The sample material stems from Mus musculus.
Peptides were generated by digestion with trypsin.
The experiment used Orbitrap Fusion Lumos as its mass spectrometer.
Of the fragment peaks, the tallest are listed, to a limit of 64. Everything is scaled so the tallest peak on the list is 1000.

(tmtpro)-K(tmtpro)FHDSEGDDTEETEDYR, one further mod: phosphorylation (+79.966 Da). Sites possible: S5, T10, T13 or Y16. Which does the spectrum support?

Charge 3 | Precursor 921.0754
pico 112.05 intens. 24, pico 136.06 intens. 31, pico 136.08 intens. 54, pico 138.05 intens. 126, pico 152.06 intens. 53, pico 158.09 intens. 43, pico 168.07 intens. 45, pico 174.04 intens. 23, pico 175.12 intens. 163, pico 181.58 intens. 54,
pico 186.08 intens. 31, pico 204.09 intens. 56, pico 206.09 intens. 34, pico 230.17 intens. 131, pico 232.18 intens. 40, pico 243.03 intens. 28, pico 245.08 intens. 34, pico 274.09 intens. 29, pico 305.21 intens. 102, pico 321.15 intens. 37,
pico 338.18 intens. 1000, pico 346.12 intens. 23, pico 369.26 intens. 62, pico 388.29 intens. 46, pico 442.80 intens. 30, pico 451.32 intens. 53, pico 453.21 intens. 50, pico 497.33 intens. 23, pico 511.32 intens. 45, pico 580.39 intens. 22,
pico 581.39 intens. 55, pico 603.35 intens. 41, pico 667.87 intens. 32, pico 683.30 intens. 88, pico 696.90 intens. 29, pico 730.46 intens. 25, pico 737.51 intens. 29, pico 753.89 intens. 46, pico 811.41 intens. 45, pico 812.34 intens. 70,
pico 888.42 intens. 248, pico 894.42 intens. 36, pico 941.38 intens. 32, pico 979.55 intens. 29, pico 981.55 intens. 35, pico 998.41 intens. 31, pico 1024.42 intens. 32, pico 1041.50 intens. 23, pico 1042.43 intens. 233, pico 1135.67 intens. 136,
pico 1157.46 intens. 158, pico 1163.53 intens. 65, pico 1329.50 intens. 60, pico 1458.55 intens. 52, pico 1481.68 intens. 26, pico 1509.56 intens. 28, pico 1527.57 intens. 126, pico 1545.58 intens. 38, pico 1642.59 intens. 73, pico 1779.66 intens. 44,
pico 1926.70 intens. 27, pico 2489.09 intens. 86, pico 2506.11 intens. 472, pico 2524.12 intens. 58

The site is S5, and the peptide is written (tmtpro)-K(tmtpro)FHDS(ph)EGDDTEETEDYR. y8 at 1042.43, y9 at 1157.46 and y11 at 1329.50 will fit S5 but will not fit T10. It is S5, and not T13, that fits y5 at 683.30, y8 at 1042.43 and y9 at 1157.46. The ions y2 at 338.18, y8 at 1042.43 and y9 at 1157.46 fit S5 and not Y16.

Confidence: firm
Annotation: 136.08 Imm-Y | 158.09 y1-NH3 | 175.12 y1 | 245.08 ED internal | 305.21 intact tag | 321.15 y2-NH3 | 338.18 y2 | 346.12 DTE internal | 369.26 b1++ | 442.80 b2++ | 453.21 y3 | 511.32 b3++ | 603.35 b5-H3PO4++ | 667.87 b6-H3PO4++ | 683.30 y5 | 737.51 b1 | 753.89 b8-H3PO4++ | 811.41 b9-H3PO4++ | 812.34 y6 | 888.42 prec-H3PO4+++ | 941.38 y7 | 1024.42 y8-H2O | 1041.50 b13-H3PO4++ | 1042.43 y8 | 1157.46 y9 | 1163.53 b15-H3PO4++ | 1329.50 y11 | 1458.55 y12 | 1527.57 y13-H3PO4 | 1642.59 y14-H3PO4 | 1779.66 y15-H3PO4